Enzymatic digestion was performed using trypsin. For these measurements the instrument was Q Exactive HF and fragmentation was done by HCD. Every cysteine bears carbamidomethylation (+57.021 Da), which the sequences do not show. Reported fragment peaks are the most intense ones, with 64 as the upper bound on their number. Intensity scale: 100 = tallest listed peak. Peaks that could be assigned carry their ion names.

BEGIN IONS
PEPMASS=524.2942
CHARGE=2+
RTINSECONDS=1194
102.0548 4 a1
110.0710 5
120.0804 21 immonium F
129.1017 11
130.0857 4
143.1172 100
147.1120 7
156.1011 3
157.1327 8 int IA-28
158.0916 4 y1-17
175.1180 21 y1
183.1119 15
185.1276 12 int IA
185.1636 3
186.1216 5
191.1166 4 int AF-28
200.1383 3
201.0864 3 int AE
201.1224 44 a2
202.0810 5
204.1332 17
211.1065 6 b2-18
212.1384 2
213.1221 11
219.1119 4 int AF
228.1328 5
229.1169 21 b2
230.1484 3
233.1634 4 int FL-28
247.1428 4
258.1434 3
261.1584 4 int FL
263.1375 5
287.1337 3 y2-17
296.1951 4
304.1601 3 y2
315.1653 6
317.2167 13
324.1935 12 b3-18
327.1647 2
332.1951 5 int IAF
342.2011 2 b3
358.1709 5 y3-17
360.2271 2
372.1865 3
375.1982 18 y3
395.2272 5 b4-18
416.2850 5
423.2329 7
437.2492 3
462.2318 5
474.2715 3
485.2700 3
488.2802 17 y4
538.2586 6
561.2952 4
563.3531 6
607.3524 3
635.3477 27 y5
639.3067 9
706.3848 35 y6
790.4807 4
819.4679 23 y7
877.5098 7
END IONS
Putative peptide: EVIAFLAER (prob. 99%)
Formula: C48H78N12O14
Calculated monoisotopic mass: 1046.5760 Da
Error: -2.1 ppm
Matched intensity: 50%
Probable second peptide in the scan: VSHLLGINVTDFTR [z=3] - 423.23 (y3), 437.25 (b4), 538.26 (y4), 607.35 (b6), 639.31 (y5)